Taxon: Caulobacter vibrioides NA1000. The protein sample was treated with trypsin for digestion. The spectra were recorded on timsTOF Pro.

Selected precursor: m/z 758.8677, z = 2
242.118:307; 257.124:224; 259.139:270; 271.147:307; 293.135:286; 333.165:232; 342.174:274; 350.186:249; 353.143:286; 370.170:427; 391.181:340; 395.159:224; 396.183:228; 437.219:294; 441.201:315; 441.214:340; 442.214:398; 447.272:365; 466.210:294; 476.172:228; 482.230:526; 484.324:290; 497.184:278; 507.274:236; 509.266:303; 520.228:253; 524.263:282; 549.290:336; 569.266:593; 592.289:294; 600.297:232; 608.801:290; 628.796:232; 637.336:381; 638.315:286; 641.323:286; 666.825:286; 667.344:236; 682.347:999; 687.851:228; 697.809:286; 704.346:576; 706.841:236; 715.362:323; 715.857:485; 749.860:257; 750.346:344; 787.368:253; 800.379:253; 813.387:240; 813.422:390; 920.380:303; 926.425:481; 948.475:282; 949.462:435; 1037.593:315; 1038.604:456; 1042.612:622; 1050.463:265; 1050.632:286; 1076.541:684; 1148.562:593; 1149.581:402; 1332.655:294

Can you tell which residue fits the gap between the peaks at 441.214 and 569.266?
Spacing 128.052 -> glutamine (Q), residue mass 128.059.

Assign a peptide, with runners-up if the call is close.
{"SPGQAQLMEAIDEK": "99%"}

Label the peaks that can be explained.
m/z 257.12: int. GQA
m/z 342.17: a4+
m/z 353.14: b4-NH3+
m/z 370.17: b4+
m/z 391.18: y3+
m/z 441.21: b5+
m/z 569.27: b6+
m/z 638.32: y11++
m/z 666.83: y12++
m/z 682.35: b7+
m/z 704.35: y6+
m/z 706.84: y13-NH3++
m/z 715.36: y13++
m/z 749.86: p-H2O++
m/z 750.35: p-NH3++
m/z 813.39: b8+
m/z 948.48: y8+
m/z 1076.54: y9+
m/z 1332.66: y12+

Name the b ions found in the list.
b4, b5, b6, b7 and b8.

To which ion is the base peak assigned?
Ion: b7+. m/z: 682.347. Corresponds to the first 7 residues (SPGQAQL), charge 1+.

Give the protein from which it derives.
PhoH-like protein (CCNA_02727, A0A0H3C9V0), residues 65 to 78.